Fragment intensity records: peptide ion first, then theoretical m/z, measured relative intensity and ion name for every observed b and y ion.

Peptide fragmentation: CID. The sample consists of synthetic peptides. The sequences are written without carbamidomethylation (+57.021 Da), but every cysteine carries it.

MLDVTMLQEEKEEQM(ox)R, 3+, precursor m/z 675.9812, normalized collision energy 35
[
245.132 / 5 "b2"
290.131 / 1 "y4^2"
322.154 / 1 "y2"
360.159 / 6 "b3"
418.700 / 1 "y6^2"
450.213 / 1 "y3"
459.227 / 2 "b4"
483.221 / 1 "y7^2"
547.743 / 1 "y8^2"
560.275 / 1 "b5"
579.255 / 1 "y4"
611.772 / 3 "y9^2"
668.314 / 2 "y10^2"
691.315 / 1 "b6"
708.298 / 1 "y5"
724.344 / 1 "b12^2"
733.834 / 9 "y11^2"
784.358 / 31 "y12^2"
788.865 / 1 "b13^2"
804.399 / 1 "b7"
833.892 / 13 "y13^2"
852.895 / 1 "b14^2"
891.406 / 100 "y14^2"
926.412 / 1 "b15^2"
932.458 / 1 "b8"
947.948 / 20 "y15^2"
965.436 / 1 "y7"
1061.501 / 1 "b9"
1094.478 / 1 "y8"
1190.543 / 1 "b10"
1222.537 / 1 "y9"
1318.638 / 1 "b11"
1335.621 / 1 "y10"
1447.681 / 1 "b12"
]

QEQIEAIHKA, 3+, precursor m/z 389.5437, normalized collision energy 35
[
178.108 / 2 "y3^2"
218.150 / 4 "y2"
234.650 / 6 "y4^2"
258.108 / 7 "b2"
270.169 / 43 "y5^2"
334.690 / 100 "y6^2"
355.209 / 24 "y3"
391.232 / 7 "y7^2"
455.261 / 58 "y8^2"
468.293 / 11 "y4"
475.241 / 9 "b8^2"
499.251 / 8 "b4"
519.783 / 6 "y9^2"
539.288 / 47 "b9^2"
539.330 / 47 "y5"
628.294 / 7 "b5"
668.373 / 7 "y6"
699.331 / 5 "b6"
781.457 / 1 "y7"
812.415 / 1 "b7"
]

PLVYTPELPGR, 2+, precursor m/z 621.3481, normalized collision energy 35
[
175.119 / 1 "y1"
211.144 / 21 "b2"
232.140 / 1 "y2"
286.164 / 1 "y5^2"
310.213 / 25 "b3"
329.193 / 11 "y3"
334.690 / 1 "y6^2"
385.214 / 1 "y7^2"
442.277 / 8 "y4"
473.276 / 16 "b4"
516.280 / 1 "y9^2"
571.320 / 2 "y5"
572.822 / 1 "y10^2"
574.324 / 37 "b5"
668.373 / 100 "y6"
671.376 / 1 "b6"
769.420 / 44 "y7"
800.419 / 3 "b7"
913.503 / 8 "b8"
932.484 / 67 "y8"
1010.556 / 1 "b9"
1031.552 / 45 "y9"
1067.577 / 1 "b10"
1144.636 / 2 "y10"
]

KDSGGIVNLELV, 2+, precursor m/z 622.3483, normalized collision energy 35
[
231.170 / 12 "y2"
244.129 / 1 "b2"
331.161 / 1 "b3"
360.213 / 3 "y3"
386.203 / 1 "b8^2"
388.183 / 1 "b4"
442.745 / 1 "b9^2"
445.204 / 1 "b5"
473.297 / 4 "y4"
507.267 / 14 "b10^2"
558.288 / 18 "b6"
563.809 / 100 "b11^2"
587.340 / 12 "y5"
657.357 / 22 "b7"
686.408 / 10 "y6"
771.400 / 8 "b8"
799.492 / 1 "y7"
856.514 / 1 "y8"
884.484 / 11 "b9"
913.535 / 2 "y9"
1000.567 / 1 "y10"
1013.526 / 43 "b10"
1115.594 / 1 "y11"
1126.610 / 6 "b11"
]

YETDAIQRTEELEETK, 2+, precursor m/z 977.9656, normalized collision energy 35
[
293.113 / 2 "b2"
377.203 / 7 "y3"
394.161 / 4 "b3"
489.238 / 9 "b8^2"
506.246 / 7 "y4"
509.188 / 4 "b4"
567.786 / 2 "y9^2"
580.225 / 1 "b5"
604.283 / 5 "b10^2"
619.330 / 14 "y5"
688.357 / 4 "y11^2"
693.309 / 6 "b6"
723.875 / 100 "y12^2"
748.372 / 16 "y6"
781.389 / 10 "y13^2"
821.368 / 9 "b7"
831.913 / 38 "y14^2"
854.389 / 14 "b14^2"
877.415 / 13 "y7"
896.434 / 8 "y15^2"
1078.516 / 6 "b9"
1134.564 / 12 "y9"
1207.559 / 20 "b10"
1262.622 / 4 "y10"
1336.602 / 48 "b11"
1446.743 / 8 "y12"
1449.686 / 40 "b12"
1561.770 / 2 "y13"
1578.728 / 37 "b13"
1662.818 / 2 "y14"
1707.771 / 66 "b14"
1808.818 / 5 "b15"
]

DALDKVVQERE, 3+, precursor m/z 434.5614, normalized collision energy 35
[
148.060 / 4 "y1"
152.584 / 1 "y2^2"
187.071 / 31 "b2"
217.106 / 1 "y3^2"
281.135 / 1 "y4^2"
300.155 / 8 "b3"
304.162 / 6 "y2"
330.669 / 1 "y5^2"
380.203 / 2 "y6^2"
415.182 / 9 "b4"
435.240 / 1 "b8^2"
499.761 / 1 "b9^2"
543.277 / 4 "b5"
558.306 / 100 "y9^2"
561.263 / 39 "y4"
577.812 / 13 "b10^2"
593.825 / 2 "y10^2"
642.346 / 9 "b6"
660.331 / 3 "y5"
741.414 / 4 "b7"
759.400 / 1 "y6"
869.473 / 1 "b8"
887.495 / 1 "y7"
]

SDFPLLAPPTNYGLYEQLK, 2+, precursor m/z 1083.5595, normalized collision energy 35
[
350.135 / 1 "b3"
388.255 / 1 "y3"
447.187 / 1 "b4"
517.298 / 1 "y4"
560.271 / 1 "b5"
614.814 / 1 "y10^2"
663.340 / 1 "y11^2"
673.356 / 5 "b6"
680.361 / 1 "y5"
711.867 / 5 "y12^2"
744.393 / 29 "b7"
747.385 / 1 "y13^2"
793.445 / 1 "y6"
803.927 / 1 "y14^2"
841.445 / 1 "b8"
850.467 / 2 "y7"
860.469 / 1 "y15^2"
938.498 / 1 "b9"
982.530 / 4 "y17^2"
1013.530 / 1 "y8"
1039.546 / 1 "b10"
1040.043 / 1 "y18^2"
1127.573 / 1 "y9"
1153.589 / 1 "b11"
1228.621 / 1 "y10"
1316.652 / 1 "b12"
1325.674 / 2 "y11"
1373.674 / 1 "b13"
1422.726 / 100 "y12"
1486.758 / 1 "b14"
1493.763 / 17 "y13"
1606.848 / 2 "y14"
1649.821 / 1 "b15"
1719.932 / 1 "y15"
1778.864 / 1 "b16"
1816.984 / 1 "y16"
1906.922 / 1 "b17"
]

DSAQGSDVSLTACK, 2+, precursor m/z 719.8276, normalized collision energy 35
[
274.103 / 6 "b3"
307.143 / 18 "y2"
378.181 / 21 "y3"
402.162 / 14 "b4"
447.223 / 4 "y8^2"
459.183 / 9 "b5"
479.228 / 64 "y4"
519.250 / 1 "y10^2"
546.215 / 8 "b6"
583.280 / 58 "y11^2"
592.312 / 22 "y5"
618.798 / 40 "y12^2"
661.242 / 13 "b7"
662.314 / 10 "y13^2"
679.344 / 76 "y6"
760.311 / 26 "b8"
778.413 / 24 "y7"
847.343 / 25 "b9"
893.440 / 33 "y8"
960.427 / 18 "b10"
980.472 / 33 "y9"
1037.493 / 100 "y10"
1061.475 / 13 "b11"
1132.512 / 8 "b12"
1165.552 / 15 "y11"
1236.589 / 5 "y12"
1292.542 / 16 "b13"
]

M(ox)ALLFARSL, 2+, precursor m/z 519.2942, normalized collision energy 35
[
219.080 / 33 "b2"
219.134 / 33 "y2"
297.174 / 1 "y5^2"
332.164 / 72 "b3"
353.716 / 2 "y6^2"
375.235 / 14 "y3"
410.231 / 10 "b7^2"
410.258 / 10 "y7^2"
445.248 / 42 "b4"
446.272 / 47 "y4"
453.747 / 20 "b8^2"
592.316 / 17 "b5"
593.341 / 100 "y5"
663.353 / 8 "b6"
706.425 / 96 "y6"
819.455 / 38 "b7"
819.509 / 38 "y7"
890.546 / 2 "y8"
906.487 / 2 "b8"
]

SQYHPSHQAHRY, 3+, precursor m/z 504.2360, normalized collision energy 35
[
182.081 / 1 "y1"
216.098 / 14 "b2"
238.124 / 1 "y3^2"
258.614 / 1 "b4^2"
307.140 / 1 "b5^2"
337.672 / 6 "y5^2"
338.182 / 6 "y2"
379.161 / 5 "b3"
406.202 / 7 "y6^2"
419.186 / 4 "b7^2"
449.718 / 17 "y7^2"
475.241 / 10 "y3"
483.215 / 17 "b8^2"
498.244 / 32 "y8^2"
516.220 / 6 "b4"
518.733 / 2 "b9^2"
546.278 / 14 "y4"
566.773 / 18 "y9^2"
587.263 / 1 "b10^2"
613.273 / 1 "b5"
648.305 / 100 "y10^2"
665.313 / 1 "b11^2"
674.337 / 8 "y5"
700.305 / 1 "b6"
712.334 / 1 "y11^2"
811.396 / 1 "y6"
837.364 / 4 "b7"
898.428 / 2 "y7"
965.422 / 1 "b8"
995.481 / 9 "y8"
1036.459 / 1 "b9"
1132.540 / 1 "y9"
1173.518 / 1 "b10"
]

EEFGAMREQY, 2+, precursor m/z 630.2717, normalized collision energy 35
[
182.081 / 7 "y1"
259.092 / 18 "b2"
310.140 / 15 "y2"
399.184 / 2 "y6^2"
406.161 / 7 "b3"
411.184 / 3 "b7^2"
439.182 / 11 "y3"
463.182 / 3 "b4"
501.229 / 100 "y8^2"
534.219 / 14 "b5"
539.735 / 77 "b9^2"
565.750 / 3 "y9^2"
595.283 / 82 "y4"
665.260 / 10 "b6"
726.324 / 93 "y5"
797.361 / 20 "y6"
821.361 / 14 "b7"
854.383 / 52 "y7"
950.404 / 17 "b8"
1001.451 / 45 "y8"
1078.462 / 13 "b9"
1130.494 / 1 "y9"
]

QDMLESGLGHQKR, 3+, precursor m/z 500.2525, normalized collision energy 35
[
152.111 / 1 "y2^2"
175.119 / 5 "y1"
216.140 / 1 "y3^2"
244.093 / 2 "b2"
284.669 / 2 "y4^2"
303.214 / 2 "y2"
313.180 / 7 "y5^2"
369.722 / 3 "y6^2"
375.133 / 8 "b3"
398.233 / 14 "y7^2"
431.272 / 6 "y3"
441.749 / 100 "y8^2"
488.217 / 28 "b4"
506.270 / 29 "y9^2"
534.743 / 1 "b10^2"
562.812 / 52 "y10^2"
568.331 / 4 "y4"
617.260 / 3 "b5"
625.353 / 8 "y5"
628.332 / 14 "y11^2"
662.819 / 3 "b12^2"
685.846 / 4 "y12^2"
704.292 / 1 "b6"
738.437 / 1 "y6"
761.313 / 1 "b7"
795.458 / 1 "y7"
874.398 / 1 "b8"
882.490 / 1 "y8"
931.419 / 1 "b9"
1068.478 / 1 "b10"
]